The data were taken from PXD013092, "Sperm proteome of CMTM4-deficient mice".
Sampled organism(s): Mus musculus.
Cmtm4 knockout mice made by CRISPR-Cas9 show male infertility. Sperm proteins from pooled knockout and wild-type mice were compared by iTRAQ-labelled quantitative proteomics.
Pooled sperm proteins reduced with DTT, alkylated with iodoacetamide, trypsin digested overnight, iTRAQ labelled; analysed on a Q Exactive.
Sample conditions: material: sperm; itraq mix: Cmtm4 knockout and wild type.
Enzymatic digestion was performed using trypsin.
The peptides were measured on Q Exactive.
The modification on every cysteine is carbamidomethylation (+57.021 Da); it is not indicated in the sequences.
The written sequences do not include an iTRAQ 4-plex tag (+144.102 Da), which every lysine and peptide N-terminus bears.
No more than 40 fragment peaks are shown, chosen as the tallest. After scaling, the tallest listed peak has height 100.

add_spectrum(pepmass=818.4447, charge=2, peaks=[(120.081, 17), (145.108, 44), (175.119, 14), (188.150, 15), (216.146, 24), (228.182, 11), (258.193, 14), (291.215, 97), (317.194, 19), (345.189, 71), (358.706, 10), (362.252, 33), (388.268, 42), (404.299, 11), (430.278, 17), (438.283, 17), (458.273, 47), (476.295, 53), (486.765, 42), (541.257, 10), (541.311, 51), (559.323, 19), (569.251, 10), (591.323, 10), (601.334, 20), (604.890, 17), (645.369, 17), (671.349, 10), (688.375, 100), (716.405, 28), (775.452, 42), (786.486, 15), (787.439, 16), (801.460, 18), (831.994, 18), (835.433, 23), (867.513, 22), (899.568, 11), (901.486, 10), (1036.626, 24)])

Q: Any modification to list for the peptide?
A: Negative.

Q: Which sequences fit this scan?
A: AELTFELPDNAK
Confidence: 99%

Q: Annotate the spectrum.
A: Imm-F at 120.081, cleaved tag at 145.108, a1 at 188.150, b1 at 216.146, y1 at 291.215, a2 at 317.194, b2 at 345.189, y2 at 362.252, a3 at 430.278, b3 at 458.273, y3 at 476.295, b4-H2O at 541.311, b4 at 559.323, y4 at 591.323, y5-NH3 at 671.349, y5 at 688.375, y6 at 801.460, b6 at 835.433

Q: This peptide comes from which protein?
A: Transmembrane emp24 domain-containing protein 3 (Tmed3, Q78IS1), residues 31 to 42.

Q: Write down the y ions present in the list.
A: y1, y2, y3, y4, y5 and y6.